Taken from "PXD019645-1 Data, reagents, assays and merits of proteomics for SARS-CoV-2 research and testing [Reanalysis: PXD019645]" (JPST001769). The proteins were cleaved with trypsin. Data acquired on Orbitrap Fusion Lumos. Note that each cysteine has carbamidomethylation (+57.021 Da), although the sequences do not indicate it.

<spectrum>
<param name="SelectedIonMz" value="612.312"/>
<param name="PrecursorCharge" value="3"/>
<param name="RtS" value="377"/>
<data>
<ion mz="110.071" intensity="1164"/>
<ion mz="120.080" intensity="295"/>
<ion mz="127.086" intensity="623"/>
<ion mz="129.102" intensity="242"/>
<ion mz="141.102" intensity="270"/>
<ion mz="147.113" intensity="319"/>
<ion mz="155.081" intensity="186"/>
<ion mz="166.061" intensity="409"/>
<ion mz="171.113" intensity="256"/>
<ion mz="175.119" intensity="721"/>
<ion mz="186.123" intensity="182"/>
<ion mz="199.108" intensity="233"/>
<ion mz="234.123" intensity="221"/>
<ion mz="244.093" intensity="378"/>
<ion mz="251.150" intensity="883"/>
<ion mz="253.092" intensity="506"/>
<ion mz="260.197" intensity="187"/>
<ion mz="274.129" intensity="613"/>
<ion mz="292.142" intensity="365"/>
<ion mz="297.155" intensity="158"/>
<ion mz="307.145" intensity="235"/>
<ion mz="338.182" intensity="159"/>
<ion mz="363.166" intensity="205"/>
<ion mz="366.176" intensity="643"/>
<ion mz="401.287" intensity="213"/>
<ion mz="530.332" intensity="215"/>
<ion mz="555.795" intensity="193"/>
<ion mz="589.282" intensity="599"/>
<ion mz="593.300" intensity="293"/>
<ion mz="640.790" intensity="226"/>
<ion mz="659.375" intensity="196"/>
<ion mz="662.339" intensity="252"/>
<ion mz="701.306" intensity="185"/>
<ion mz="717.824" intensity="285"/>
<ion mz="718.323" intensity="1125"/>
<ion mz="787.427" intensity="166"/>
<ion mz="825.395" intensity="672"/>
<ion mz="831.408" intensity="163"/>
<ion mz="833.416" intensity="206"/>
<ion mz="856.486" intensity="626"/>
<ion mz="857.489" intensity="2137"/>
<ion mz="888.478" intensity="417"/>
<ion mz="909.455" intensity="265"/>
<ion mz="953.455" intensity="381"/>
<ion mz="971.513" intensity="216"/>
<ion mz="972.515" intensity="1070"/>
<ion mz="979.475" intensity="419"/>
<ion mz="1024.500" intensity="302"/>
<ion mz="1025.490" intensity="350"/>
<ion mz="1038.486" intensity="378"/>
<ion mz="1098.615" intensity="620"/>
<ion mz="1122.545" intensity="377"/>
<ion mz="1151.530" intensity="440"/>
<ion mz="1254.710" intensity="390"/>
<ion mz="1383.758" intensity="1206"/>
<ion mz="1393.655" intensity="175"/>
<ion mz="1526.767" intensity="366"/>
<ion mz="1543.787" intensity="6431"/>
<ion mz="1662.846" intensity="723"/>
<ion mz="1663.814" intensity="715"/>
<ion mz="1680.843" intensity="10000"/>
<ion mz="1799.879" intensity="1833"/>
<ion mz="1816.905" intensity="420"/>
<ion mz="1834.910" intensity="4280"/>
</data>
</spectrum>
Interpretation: GPHCERPLTQEELLR, probability 0.99
Modified residues: only the fixed ones
Molecular formula: C77H127N25O25S
Intensity explained: 62%
Bonds covered: 12 of 14
Peak identities: 175.119 y1; 401.287 y3; 530.332 y4; 659.375 y5; 787.427 y6; 888.478 y7; 1098.615 y9; 1254.710 y10; 1383.758 y11; 1543.787 y12; 1680.843 y13; 593.300 y14³⁺; 155.081 b2; 292.142 b3; 717.824 b12²⁺; 1526.767 y12-NH3; 1662.846 y13-H2O; 1663.814 y13-NH3; 274.129 b3-H2O; 127.086 a2; 1834.910 precursor; 110.071 imm(H)